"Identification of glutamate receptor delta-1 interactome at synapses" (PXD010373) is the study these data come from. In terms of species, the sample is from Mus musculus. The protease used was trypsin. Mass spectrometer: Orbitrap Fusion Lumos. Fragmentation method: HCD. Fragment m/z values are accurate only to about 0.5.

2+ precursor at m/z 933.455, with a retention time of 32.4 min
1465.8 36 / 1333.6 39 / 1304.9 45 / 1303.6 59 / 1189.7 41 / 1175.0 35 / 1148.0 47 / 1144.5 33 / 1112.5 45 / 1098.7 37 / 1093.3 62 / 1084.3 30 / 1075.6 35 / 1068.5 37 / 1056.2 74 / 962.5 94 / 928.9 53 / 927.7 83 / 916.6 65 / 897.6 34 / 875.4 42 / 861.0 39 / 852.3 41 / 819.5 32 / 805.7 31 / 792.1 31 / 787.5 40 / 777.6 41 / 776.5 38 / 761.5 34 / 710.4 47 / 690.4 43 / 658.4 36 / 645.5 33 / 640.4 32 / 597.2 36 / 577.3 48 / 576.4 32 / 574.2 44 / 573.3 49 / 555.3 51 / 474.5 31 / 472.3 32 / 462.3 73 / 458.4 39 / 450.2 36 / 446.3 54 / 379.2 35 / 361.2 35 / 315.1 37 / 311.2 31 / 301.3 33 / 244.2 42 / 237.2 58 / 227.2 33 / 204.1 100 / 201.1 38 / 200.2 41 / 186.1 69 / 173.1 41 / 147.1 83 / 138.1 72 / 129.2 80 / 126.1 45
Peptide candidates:
1. TYNALNNLSVNSENQGK | near certain, 99%
Monoisotopic mass: 1864.8915 Da | Intensity explained: 28% | Backbone bonds with an ion: 11 of 16 | Protein: Armadillo repeat-containing X-linked protein 1 (Armcx1, Q9CX83) | Protein's organism: Mus musculus | Observed mass: 1864.895 Da
Annotated peaks:
ion	m/z
y1 +K	147.1
y2 +G	204.1
y4 +NQ	446.3
y7 +NSE	776.5
y8 +V	875.4
y9 +S	962.5
y10 +L	1075.6
y11 +N	1189.7
y12 +N	1303.6
b3 +TYN	379.2
b4 +A	450.2
y1-H2O	129.2
y2-H2O	186.1
a2	237.2